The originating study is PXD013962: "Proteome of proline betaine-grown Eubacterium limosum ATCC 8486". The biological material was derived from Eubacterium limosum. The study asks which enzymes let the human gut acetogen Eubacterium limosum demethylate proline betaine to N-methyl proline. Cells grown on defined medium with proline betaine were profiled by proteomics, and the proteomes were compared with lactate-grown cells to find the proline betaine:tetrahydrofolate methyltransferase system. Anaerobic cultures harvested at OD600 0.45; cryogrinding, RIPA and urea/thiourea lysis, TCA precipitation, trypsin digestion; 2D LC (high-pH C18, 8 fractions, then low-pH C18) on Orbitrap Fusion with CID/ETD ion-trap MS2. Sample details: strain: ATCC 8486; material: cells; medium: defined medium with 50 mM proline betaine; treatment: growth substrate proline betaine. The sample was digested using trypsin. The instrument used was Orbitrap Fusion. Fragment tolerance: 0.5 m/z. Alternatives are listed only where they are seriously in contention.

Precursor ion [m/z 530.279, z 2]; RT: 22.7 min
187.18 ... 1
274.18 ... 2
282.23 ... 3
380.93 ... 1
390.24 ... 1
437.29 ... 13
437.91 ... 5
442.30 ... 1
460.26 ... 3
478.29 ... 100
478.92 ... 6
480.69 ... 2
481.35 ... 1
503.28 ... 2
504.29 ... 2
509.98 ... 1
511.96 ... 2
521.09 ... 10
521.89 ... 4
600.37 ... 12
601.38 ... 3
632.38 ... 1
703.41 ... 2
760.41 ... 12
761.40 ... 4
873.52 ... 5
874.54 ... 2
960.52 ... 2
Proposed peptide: VSIC(cam)PLNEK 0.99
Modified residues: carbamidomethylation on C4
Chemical formula: C45H78N12O15S
Intensity explained: 35%
Cleavages seen: 5 of 8
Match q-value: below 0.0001
Neutral mass: 1058.543 Da
Interpreted peaks: 390.24 y3 +NEK, 503.28 y4 +L, 600.37 y5 +P, 760.41 y6 +C(cam), 873.52 y7 +I, 437.29 y7^2+, 187.18 b2 +VS, 460.26 b4 +IC(cam), 282.23 b3-H2O, 521.09 prec-H2O^2+, 601.38 y5 isotope, 761.40 y6 isotope, 874.54 y7 isotope